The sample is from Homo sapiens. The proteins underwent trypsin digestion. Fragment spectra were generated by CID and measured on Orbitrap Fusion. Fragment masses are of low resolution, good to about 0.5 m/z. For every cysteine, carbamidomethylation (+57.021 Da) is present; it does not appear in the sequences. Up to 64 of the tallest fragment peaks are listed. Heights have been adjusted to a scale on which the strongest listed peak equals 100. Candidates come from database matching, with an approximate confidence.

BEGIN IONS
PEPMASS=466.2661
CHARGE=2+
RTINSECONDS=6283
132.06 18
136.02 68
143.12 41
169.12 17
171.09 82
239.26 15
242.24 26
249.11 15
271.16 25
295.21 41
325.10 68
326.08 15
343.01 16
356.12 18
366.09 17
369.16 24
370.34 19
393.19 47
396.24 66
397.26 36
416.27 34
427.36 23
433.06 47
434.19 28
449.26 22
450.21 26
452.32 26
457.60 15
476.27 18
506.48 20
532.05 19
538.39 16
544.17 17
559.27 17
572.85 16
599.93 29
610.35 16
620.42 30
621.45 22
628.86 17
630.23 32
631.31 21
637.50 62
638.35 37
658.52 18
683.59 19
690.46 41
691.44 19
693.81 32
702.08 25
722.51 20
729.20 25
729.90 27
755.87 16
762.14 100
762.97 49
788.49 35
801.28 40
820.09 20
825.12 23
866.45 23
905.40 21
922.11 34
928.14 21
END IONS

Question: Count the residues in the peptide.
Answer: It contains 9 residues.

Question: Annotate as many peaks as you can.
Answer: 132.06: y1; 295.21: y2; 690.46: y6; 171.09: b2; 242.24: b3; 637.50: b7; 620.42: b7-NH3; 143.12: a2; 538.39: a6; 457.60: precursor-H2O^2; 136.02: immonium Y; 691.44: y6 isotope

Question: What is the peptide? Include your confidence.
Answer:
1. GLAPVQAYL	95%

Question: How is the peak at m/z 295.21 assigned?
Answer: m/z 295.21 is y2: the last 2 residues (YL), charge 1+.

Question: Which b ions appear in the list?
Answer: b2, b3 and b7.

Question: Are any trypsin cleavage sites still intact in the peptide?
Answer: The peptide contains none.